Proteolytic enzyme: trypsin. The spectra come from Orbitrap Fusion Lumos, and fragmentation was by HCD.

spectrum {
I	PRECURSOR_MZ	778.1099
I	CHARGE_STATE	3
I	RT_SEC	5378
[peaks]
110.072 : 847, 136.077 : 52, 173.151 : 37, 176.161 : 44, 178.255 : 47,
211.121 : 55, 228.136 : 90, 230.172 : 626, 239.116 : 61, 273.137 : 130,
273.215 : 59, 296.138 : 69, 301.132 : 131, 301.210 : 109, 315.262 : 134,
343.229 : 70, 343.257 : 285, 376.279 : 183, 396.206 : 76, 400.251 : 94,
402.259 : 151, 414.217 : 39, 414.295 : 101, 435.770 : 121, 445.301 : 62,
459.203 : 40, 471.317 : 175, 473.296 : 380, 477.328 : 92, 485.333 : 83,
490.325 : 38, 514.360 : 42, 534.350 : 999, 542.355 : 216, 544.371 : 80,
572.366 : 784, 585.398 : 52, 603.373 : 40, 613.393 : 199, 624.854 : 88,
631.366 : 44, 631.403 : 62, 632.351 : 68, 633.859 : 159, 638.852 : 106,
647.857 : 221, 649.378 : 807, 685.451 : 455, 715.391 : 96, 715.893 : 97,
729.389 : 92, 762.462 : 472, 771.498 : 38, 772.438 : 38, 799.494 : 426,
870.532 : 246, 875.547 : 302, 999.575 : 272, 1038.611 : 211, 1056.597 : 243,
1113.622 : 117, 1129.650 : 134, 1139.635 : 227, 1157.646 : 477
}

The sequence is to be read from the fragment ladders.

From precursor m/z 778.1099 and charge 3+, the neutral mass comes to 2331.308 Da.

y ladder as read from the C-terminus, with water plus a proton (19.018) as the base:
y1 376.279: +357.261 = K(+229.16)
y2 477.328: +101.049 = T
y3 534.350: +57.022 = G
y4 649.378: +115.028 = possibly D
y5 762.462: +113.084 = L/I
y6 875.547: +113.085 = L/I
y7 1038.611: +163.064 = Y
Last y ion to whole peptide (MH+): 1293.70 = a gap (residues unknown)

Take a proton (1.007) as the start and read the b series from the N-terminus:
b1 301.210: +300.203 = A with the terminal +229.16
b2 402.259: +101.049 = T
b3 473.296: +71.037 = A
b4 572.366: +99.070 = V
b5 685.451: +113.085 = L/I
b6 799.494: +114.043 = N
b7 870.532: +71.038 = A
b8 999.575: +129.043 = E
b9 1056.597: +57.022 = G
b10 1157.646: +101.049 = T

b 1157.646 plus y 1038.611 differs from the neutral mass plus two protons by 137.07 = H

Partial sequence: [+229.1629]-ATAVLNAEGTHYLL{115.028}GTK[+229.1629]. Mass does not tell L from I, so L stands for either.

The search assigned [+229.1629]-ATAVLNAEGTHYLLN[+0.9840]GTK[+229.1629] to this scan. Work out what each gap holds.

The gap of 115.028 is N[+0.9840], calculated 115.027.
The peptide's calculated mass is 2331.284 Da.

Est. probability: 0.99
Annotated peaks: 110.07 immonium H, 136.08 immonium Y, 211.12 int(TH-CO), 228.14 int(LN), 230.17 cleaved tag, 239.12 int(TH), 273.14 int(HY-CO), 273.22 a1, 296.14 int(GTH), 301.13 int(HY), 301.21 b1, 376.28 y1, 402.26 b2, 414.22 int(HYL), 445.30 a3, 459.20 int(GTHY), 473.30 b3, 477.33 y2, 534.35 y3, 544.37 a4, 572.37 b4, 631.37 y4-H2O, 632.35 y4-NH3, 647.86 b11²⁺, 649.38 y4, 685.45 b5, 729.39 b12²⁺, 762.46 y5, 771.50 a6, 772.44 precursor-NH3³⁺, 799.49 b6, 870.53 b7, 875.55 y6, 999.58 b8, 1038.61 y7, 1056.60 b9, 1129.65 a10, 1139.64 b10-H2O, 1157.65 b10